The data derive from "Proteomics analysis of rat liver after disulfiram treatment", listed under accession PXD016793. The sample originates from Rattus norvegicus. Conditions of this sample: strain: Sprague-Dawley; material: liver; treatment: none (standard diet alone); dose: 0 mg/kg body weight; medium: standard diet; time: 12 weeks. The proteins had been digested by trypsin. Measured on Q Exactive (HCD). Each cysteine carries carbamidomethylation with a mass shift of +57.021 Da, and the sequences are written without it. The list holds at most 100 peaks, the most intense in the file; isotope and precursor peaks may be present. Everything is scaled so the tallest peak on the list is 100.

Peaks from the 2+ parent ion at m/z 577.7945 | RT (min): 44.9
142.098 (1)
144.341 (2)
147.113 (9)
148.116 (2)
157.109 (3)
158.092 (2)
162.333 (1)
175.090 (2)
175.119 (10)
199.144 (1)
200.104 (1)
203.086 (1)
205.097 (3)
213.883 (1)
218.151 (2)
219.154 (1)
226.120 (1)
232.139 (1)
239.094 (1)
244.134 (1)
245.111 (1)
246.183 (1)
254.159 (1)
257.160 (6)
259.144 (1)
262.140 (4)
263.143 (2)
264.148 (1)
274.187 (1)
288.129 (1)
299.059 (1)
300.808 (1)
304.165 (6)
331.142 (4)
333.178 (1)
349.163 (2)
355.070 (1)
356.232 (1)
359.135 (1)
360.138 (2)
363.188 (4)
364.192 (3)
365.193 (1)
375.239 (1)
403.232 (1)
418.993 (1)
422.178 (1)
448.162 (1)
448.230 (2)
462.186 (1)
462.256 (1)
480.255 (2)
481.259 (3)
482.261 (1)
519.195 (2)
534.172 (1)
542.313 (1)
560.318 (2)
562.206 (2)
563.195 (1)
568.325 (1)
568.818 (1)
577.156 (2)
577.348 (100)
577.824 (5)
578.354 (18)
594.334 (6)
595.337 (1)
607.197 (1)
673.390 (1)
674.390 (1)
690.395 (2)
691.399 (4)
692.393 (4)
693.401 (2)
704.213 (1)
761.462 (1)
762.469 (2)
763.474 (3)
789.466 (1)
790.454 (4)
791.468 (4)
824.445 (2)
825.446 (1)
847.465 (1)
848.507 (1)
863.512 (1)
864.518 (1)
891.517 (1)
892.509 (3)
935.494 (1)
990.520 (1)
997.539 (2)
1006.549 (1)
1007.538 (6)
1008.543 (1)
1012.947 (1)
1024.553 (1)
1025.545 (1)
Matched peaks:
* 147.113 = y1 +K
* 246.183 = y2 +V
* 594.334 = y5 +PNH
* 824.445 = y7 +MV
* 203.086 = b2 +MA
* 331.142 = b3 +Q
* 462.186 = b4 +M
* 480.255 = y4-NH3
* 935.494 = y8-NH3
* 175.090 = a2
* 148.116 = y1 M+1
* 595.337 = y5 M+1
* 825.446 = y7 M+1
Assignment: MAQMVPNHVK, probability 95%
Mods: none; Calculated monoisotopic mass: 1153.5736 Da; Error: +0.7 ppm; Matched intensity: 11%; Cleavages seen: 6 of 9; Taxon: Rattus norvegicus; Precursor neutral mass: 1153.574 Da; Order not shown by the fragments: M1-A2, P6-H8
Probably co-isolated: RPPEPLVTDK (2+), giving b2 254.159, y2 262.140, y3 363.188, y4 462.256, b6 690.395, b7 789.466